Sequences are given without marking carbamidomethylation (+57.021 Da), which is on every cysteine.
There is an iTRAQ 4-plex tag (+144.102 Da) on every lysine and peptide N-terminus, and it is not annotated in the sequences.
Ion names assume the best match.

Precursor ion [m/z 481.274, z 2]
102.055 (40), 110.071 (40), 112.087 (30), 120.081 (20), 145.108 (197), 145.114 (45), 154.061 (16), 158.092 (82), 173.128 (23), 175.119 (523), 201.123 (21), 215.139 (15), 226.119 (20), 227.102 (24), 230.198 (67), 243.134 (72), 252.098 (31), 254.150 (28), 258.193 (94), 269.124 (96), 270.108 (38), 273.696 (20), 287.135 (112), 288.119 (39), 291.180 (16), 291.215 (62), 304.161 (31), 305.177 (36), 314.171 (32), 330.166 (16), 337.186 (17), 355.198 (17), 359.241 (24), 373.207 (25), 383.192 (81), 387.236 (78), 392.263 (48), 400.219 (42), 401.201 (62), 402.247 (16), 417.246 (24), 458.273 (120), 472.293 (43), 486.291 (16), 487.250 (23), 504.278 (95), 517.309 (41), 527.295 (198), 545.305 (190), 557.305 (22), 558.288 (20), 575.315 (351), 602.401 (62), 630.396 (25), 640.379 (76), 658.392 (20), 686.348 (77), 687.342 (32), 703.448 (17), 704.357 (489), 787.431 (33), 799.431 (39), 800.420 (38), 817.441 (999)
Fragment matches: 175.119: y1 +R; 304.161: y2 +E; 417.246: y3 +I; 504.278: y4 +S; 575.315: y5 +A; 704.357: y6 +E; 258.193: b1 +L; 387.236: b2 +E; 458.273: b3 +A; 545.305: b4 +S; 658.392: b5 +I; 787.431: b6 +E; 158.092: y1-NH3; 287.135: y2-NH3; 400.219: y3-NH3; 487.250: y4-NH3; 557.305: y5-H2O; 558.288: y5-NH3; 686.348: y6-H2O; 527.295: b4-H2O; 640.379: b5-H2O; 230.198: a1; 359.241: a2; 517.309: a4; 630.396: a5; 173.128: int(SI-CO); 201.123: int(SI); 215.139: int(IE-CO); 243.134: int(IE); 270.108: int(EAS-H2O); 288.119: int(EAS); 330.166: int(SIE); 401.201: int(EASI); 102.055: Imm-E; 112.087: Imm-R-NH3; 145.108: cleaved tag
Sequence: LEASIER, confident
PTMs: only the fixed ones | Matched intensity: 64% | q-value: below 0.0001 | Observed mass: 960.533 Da | Residues whose order the peaks leave open: none

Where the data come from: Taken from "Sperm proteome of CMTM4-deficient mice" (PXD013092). organism=Mus musculus. Recorded for this sample: material: sperm; itraq mix: Cmtm4 knockout and wild type. Protein cleavage by trypsin. Spectra from Q Exactive.